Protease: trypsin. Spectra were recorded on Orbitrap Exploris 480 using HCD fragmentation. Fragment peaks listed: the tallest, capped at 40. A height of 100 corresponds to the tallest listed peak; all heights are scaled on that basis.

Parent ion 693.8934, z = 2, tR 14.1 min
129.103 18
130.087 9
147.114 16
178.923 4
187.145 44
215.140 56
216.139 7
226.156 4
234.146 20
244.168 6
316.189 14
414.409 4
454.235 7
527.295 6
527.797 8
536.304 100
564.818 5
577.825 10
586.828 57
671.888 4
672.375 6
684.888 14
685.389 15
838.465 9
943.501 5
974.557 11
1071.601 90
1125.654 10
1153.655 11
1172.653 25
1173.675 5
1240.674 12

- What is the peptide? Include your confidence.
  TLTPGPRPIGYSK (99%)

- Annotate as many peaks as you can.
  129.103 (y1-H2O); 130.087 (y1-NH3); 147.114 (y1); 187.145 (a2); 215.140 (b2); 216.139 (y2-H2O); 234.146 (y2); 316.189 (b3); 454.235 (y4); 527.295 (y10-H2O 2+); 527.797 (y10-NH3 2+); 536.304 (y10 2+); 577.825 (y11-H2O 2+); 586.828 (y11 2+); 684.888 (precursor-H2O 2+); 685.389 (precursor-NH3 2+); 974.557 (y9); 1071.601 (y10); 1125.654 (a11); 1153.655 (b11); 1172.653 (y11); 1240.674 (b12)

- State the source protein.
  Phosphate uptake regulator PhoU (C3Y92_08255, A0A4P6HJ59, Solidesulfovibrio carbinolicus), residues 341 to 353.

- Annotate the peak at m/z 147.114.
  The identity of the m/z 147.114 peak is y1: the last residue (K), charge 1+.